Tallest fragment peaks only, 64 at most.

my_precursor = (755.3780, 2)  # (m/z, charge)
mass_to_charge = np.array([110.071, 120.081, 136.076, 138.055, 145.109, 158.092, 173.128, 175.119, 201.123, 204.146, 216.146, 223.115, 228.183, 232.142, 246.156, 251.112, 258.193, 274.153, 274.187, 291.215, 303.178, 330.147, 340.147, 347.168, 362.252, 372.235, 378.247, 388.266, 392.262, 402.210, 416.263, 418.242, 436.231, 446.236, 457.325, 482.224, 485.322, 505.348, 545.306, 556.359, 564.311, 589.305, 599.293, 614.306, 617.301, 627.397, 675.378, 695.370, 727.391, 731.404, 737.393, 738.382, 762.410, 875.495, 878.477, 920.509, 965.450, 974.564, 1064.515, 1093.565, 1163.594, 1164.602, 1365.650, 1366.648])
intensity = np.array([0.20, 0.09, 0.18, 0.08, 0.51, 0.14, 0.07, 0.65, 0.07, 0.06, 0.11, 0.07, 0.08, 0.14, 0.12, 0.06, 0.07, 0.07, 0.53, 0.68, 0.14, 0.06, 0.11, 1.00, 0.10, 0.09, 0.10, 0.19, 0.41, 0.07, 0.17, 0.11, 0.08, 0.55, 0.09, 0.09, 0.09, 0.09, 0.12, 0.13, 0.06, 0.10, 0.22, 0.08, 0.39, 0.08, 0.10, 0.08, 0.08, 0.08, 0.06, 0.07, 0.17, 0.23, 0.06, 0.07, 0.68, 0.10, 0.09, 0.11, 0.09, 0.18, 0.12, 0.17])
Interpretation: (itraq4)-SDVVPMTAENFR 0.99
Mods: an iTRAQ 4-plex tag on the N-terminus | Chemical formula: C62[13C]3H104N17[15N]O21S | Bond coverage: 6 of 11 | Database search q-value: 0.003 | Neutral mass: 1508.741 Da | Order not fixed by the main ion series: P5-E9, N10-F11
Fragment matches: 347.168 b2, 965.450 y8, 175.119 y1, 446.236 b3, 145.109 tag ion, 158.092 y1-NH3, 232.142 b1, 545.306 b4, 418.242 a3, 1163.594 y10, 1064.515 y9, 120.081 imm(F), 436.231 y3, 204.146 a1, 330.147 PMT internal

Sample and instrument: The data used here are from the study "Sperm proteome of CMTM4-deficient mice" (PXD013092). Sampled organism(s): Mus musculus. Enzyme used for proteolysis: trypsin. Source instrument: Q Exactive.